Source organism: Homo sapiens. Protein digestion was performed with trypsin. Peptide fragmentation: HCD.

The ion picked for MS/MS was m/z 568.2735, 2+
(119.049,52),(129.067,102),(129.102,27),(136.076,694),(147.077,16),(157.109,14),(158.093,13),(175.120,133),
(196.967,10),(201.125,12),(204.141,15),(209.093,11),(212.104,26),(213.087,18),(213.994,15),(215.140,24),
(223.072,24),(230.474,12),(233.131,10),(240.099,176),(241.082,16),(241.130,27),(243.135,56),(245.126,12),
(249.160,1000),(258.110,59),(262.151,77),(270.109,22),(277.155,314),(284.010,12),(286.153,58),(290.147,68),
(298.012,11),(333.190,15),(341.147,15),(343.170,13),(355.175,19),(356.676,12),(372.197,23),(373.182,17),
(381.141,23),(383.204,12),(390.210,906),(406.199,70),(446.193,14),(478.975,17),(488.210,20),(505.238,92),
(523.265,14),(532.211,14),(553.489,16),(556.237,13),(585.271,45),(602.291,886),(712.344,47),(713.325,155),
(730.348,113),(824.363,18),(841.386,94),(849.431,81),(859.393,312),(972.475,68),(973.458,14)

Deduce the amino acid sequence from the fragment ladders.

Neutral precursor mass: 1134.532 Da, from m/z 568.2735 at charge 2+.

y series, reading in from the C-terminus, initial value water plus a proton (19.018):
y1 175.120: +156.102 = R
y2 262.151: +87.031 = S
y3 333.190: +71.039 = A
y4 390.210: +57.020 = G
y5 505.238: +115.028 = D
y6 602.291: +97.053 = P
y7 730.348: +128.057 = Q
y8 859.393: +129.045 = E
y9 972.475: +113.082 = L/I
Going from the last y ion to the whole peptide (MH+): 163.06 = Y

b series, read from the N-terminus, beginning at a proton (1.007):
b2 277.155: +276.148 = maybe L/I + Y; order not shown
b3 406.199: +129.044 = E

Sequence matched: YLEQPDGASR (theoretical mass 1134.531 Da). The ladders do not distinguish L from I.

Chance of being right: 99%
Annotation: [(249.16, "a2"), (390.21, "y4"), (602.29, "y6"), (136.08, "imm(Y)"), (277.16, "b2"), (859.39, "y8"), (240.10, "internal EQ-H2O"), (713.33, "y7-NH3"), (175.12, "y1"), (730.35, "y7"), (129.07, "internal GA"), (841.39, "y8-H2O"), (505.24, "y5"), (262.15, "y2"), (406.20, "b3"), (972.48, "y9"), (258.11, "internal EQ"), (243.14, "internal LE"), (712.34, "y7-H2O"), (215.14, "internal LE-CO"), (372.20, "y4-H2O"), (270.11, "internal PDG"), (488.21, "y5-NH3"), (213.09, "internal PD"), (373.18, "y4-NH3"), (341.15, "internal QPD"), (333.19, "y3"), (157.11, "y1-H2O"), (158.09, "y1-NH3"), (245.13, "y2-NH3"), (356.68, "y7-H2O++")]